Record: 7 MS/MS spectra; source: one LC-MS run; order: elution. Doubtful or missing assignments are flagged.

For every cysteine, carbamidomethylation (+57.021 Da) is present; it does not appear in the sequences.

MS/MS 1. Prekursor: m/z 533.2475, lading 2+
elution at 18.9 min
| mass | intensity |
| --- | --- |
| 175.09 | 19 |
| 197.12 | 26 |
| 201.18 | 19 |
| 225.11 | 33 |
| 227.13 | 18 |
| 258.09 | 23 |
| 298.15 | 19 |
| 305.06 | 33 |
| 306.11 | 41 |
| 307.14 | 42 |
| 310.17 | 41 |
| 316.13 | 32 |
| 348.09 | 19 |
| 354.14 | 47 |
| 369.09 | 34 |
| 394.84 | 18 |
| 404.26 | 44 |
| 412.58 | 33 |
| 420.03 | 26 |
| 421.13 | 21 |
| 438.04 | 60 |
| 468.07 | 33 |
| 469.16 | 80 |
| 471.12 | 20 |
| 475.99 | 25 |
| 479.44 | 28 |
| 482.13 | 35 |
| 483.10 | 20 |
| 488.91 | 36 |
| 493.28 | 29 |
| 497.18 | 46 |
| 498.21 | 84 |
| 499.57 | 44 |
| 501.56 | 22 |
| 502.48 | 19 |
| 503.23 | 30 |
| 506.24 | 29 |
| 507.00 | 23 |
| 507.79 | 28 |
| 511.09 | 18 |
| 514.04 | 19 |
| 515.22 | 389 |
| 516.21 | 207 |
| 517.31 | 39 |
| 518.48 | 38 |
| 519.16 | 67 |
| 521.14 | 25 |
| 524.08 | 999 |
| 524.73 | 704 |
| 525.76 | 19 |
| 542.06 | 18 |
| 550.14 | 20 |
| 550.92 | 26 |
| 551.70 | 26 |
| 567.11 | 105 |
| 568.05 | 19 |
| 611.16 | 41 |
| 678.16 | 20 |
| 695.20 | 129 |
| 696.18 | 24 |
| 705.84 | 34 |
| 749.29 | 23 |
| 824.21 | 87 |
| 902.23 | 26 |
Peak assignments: y2 (310.17), y3 (438.04), y4 (567.11), y5 (695.20), y6 (824.21), y6++ (412.58), y7++ (469.16), b2-NH3 (225.11), b3-NH3 (354.14), b4-NH3 (482.13), b5-NH3 (611.16), b7-NH3 (902.23), p-H2O++ (524.08), y4 M+1 (568.05), y5 M+1 (696.18)
Hits: {"QLEQEQM[Dioxidation]K": "90%"}

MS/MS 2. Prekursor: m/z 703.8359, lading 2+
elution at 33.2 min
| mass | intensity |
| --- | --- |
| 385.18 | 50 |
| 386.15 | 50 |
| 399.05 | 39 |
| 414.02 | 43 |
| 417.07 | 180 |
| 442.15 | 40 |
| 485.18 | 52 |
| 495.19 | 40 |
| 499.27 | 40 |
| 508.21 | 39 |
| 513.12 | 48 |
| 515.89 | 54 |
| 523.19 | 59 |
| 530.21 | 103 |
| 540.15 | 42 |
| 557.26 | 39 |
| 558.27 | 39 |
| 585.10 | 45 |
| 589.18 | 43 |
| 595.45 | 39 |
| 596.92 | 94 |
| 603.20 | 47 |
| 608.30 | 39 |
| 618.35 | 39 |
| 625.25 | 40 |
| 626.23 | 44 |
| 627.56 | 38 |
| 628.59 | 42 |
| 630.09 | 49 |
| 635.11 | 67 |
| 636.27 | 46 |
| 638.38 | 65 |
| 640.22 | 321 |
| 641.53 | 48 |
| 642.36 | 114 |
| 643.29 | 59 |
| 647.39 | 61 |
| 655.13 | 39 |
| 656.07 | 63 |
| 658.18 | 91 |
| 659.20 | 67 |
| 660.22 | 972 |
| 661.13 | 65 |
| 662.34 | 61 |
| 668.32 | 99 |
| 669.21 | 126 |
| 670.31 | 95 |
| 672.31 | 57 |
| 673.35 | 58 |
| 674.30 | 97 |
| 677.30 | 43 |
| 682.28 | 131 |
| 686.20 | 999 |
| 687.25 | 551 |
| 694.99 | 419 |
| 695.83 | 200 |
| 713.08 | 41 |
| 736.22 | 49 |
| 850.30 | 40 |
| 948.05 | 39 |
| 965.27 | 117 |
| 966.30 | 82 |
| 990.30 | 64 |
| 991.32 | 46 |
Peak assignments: y3 (417.07), y4 (635.11), y5 (736.22), y6 (850.30), y7 (965.27), y9++ (596.92), b4 (442.15), b5 (557.26), b8 (990.30), y3-H2O (399.05), p-H2O++ (694.99), y7 M+1 (966.30), b8 M+1 (991.32)
Hits: {"LTNIDNTW[Dioxidation]NQR": "40%"}

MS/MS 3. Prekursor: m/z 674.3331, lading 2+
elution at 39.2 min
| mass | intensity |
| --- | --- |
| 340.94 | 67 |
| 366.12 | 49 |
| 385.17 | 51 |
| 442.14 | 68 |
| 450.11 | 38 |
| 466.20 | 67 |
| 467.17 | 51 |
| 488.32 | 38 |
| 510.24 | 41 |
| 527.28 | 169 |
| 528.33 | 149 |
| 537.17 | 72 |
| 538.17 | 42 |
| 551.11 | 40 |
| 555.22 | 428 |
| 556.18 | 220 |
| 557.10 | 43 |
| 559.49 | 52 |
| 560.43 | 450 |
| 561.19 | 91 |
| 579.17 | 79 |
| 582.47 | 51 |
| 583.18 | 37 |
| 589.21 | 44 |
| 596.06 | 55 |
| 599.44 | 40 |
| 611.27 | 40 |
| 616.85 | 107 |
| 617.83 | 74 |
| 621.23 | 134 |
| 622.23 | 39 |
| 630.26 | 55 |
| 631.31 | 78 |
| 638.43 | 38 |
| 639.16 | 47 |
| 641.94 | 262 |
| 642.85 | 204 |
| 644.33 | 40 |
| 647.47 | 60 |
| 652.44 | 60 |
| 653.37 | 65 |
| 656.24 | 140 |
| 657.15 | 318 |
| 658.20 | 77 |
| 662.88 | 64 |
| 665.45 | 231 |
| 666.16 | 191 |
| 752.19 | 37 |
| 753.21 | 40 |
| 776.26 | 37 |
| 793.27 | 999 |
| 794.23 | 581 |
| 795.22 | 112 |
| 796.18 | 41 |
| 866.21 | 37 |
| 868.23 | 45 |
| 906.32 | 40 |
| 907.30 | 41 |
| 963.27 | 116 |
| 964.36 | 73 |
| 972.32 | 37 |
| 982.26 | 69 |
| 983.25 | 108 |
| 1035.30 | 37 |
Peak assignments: y6 (793.27), y7 (906.32), y8 (963.27), b4 (385.17), b5 (442.14), b6 (555.22), b7 (652.44), b8 (753.21), y3-NH3 (450.11), y6-NH3 (776.26), b6-H2O (537.17), a6 (527.28), p-H2O++ (665.45), p-NH3++ (666.16), y6 M+1 (794.23), y8 M+1 (964.36)
Hits: {"LAEAGIPTQM[Dioxidation]ER": "90%"}

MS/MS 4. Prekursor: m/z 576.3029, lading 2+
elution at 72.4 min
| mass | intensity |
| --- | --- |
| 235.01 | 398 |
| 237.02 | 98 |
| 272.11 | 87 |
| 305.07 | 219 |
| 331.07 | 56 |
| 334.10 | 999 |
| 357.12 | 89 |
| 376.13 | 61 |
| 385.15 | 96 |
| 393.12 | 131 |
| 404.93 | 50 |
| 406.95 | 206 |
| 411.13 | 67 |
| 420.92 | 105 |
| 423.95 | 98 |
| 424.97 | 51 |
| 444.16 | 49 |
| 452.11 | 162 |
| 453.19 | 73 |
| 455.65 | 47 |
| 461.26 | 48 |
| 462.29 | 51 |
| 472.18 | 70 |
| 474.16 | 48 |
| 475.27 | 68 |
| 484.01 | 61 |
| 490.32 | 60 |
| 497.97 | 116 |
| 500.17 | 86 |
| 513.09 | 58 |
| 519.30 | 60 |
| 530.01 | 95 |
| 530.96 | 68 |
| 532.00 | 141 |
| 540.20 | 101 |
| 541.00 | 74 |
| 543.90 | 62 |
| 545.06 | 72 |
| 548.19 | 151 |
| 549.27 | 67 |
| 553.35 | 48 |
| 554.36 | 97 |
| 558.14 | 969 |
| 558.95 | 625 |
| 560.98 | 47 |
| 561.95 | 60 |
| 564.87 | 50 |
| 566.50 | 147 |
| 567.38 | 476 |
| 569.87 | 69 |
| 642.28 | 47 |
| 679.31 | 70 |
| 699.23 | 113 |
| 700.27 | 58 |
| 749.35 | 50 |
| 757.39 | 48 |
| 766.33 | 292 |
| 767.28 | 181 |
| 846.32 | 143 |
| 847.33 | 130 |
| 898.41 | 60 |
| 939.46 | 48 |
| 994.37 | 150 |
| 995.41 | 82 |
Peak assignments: y3 (305.07), y4 (452.11), y7 (767.28), y9 (995.41), y10++ (548.19), b3 (272.11), b4 (385.15), b5 (472.18), b7 (700.27), b8 (847.33), y7-H2O (749.35), a4 (357.12), a5 (444.16), p-H2O++ (567.38)
Hits: {"GVDISQ[Deamidated]VFSAK": "60%", "GVDISQVFSAK as its M+1 isotope": "35%"}

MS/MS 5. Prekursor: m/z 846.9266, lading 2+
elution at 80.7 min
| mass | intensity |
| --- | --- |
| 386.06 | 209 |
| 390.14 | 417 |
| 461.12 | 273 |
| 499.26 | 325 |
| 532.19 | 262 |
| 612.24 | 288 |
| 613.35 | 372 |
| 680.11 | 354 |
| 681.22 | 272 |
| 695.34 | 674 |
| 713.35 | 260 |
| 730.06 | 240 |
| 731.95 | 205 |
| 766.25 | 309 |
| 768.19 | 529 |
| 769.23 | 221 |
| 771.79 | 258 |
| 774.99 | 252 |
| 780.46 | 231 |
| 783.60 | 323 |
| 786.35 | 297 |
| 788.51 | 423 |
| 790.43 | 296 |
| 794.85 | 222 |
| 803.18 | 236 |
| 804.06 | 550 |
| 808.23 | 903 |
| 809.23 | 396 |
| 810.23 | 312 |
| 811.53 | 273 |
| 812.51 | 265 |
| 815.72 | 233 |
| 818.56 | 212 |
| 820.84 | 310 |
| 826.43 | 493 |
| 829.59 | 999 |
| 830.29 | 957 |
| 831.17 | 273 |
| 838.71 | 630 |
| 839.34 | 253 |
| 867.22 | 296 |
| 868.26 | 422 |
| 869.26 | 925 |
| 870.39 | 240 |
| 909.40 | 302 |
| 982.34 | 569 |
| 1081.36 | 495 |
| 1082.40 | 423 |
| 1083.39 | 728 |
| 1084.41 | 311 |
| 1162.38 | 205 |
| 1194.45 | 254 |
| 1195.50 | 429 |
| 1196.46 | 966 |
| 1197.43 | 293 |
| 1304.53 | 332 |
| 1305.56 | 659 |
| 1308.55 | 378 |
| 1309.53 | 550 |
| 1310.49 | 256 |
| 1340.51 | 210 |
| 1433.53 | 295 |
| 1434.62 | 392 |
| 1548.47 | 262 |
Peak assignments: y3 (390.14), y4 (461.12), y5 (532.19), y7 (766.25), y8 (867.22), y10 (1081.36), y11 (1194.45), b5 (386.06), b6 (499.26), b7 (612.24), b8 (713.35), b9 (826.43), y16-H2O++ (780.46), p-NH3++ (838.71), y10 M+1 (1082.40)
Hits: {"N[Deamidated]GGGVILTITSM[Oxidation]AAENK": "95%"}

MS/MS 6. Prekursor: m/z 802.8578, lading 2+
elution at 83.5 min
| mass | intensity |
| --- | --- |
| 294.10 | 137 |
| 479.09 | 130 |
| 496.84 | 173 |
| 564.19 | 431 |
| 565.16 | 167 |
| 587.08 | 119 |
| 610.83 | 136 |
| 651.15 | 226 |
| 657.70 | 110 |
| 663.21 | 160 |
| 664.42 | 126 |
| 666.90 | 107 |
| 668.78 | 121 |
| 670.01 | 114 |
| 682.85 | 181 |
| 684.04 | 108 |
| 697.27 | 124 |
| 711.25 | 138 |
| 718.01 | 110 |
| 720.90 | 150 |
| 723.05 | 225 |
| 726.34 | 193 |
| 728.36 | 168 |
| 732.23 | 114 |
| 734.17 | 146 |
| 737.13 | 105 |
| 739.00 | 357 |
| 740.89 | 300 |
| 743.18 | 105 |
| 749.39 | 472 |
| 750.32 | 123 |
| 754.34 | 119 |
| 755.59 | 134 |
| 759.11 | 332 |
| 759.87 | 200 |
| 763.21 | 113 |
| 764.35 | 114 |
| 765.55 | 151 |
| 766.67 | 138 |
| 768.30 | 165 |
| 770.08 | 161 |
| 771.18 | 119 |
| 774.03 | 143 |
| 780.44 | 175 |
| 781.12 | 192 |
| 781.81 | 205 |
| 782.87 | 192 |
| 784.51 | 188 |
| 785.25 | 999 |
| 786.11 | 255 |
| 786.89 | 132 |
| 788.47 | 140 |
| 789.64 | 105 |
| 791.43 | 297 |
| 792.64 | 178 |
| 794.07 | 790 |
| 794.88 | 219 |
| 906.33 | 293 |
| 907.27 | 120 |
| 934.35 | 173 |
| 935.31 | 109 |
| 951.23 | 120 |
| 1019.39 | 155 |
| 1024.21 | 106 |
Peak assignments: y2 (294.10), y5 (564.19), y6 (663.21), y7 (791.43), y8 (906.33), y9 (1019.39), b8-NH3 (1024.21), p-H2O++ (794.07), y5 M+1 (565.16), y8 M+1 (907.27)
Hits: {"CDFM[Dioxidation]LDQVGNVFK": "90%"}

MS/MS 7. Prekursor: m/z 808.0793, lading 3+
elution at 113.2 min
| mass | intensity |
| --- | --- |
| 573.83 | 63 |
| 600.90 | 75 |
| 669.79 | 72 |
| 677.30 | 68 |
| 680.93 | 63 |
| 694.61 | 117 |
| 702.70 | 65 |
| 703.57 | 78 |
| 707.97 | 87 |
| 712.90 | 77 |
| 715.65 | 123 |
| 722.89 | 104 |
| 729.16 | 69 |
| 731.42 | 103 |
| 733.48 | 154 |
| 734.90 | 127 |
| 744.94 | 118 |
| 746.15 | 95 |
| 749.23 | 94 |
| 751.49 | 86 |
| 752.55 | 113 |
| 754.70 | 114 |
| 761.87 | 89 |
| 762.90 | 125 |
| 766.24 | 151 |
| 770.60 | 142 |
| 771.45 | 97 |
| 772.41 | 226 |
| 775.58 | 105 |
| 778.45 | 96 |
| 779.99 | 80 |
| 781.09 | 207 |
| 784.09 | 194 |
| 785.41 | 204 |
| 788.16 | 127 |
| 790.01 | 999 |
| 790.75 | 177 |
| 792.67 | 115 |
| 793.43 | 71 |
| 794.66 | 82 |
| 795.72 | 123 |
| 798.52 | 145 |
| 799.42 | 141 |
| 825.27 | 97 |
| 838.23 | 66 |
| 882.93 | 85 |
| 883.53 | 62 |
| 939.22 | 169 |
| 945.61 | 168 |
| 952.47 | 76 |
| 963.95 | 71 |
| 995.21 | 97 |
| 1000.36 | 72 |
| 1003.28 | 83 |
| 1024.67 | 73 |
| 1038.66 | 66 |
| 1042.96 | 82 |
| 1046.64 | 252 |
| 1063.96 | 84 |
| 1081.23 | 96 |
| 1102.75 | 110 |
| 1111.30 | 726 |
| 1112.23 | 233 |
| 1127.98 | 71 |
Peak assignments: no ion series assigned
Hits: no confident match

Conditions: The sample derives from Escherichia coli. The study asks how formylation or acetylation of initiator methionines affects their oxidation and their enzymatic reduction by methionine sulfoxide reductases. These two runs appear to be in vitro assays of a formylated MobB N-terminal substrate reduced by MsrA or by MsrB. Sample details: method: C18 nanoLC, Orbitrap Fusion Lumos, positive mode, DDA CID. enzyme=trypsin. The data were collected using CID fragmentation. MS2 resolution: low (0.5 m/z tolerance).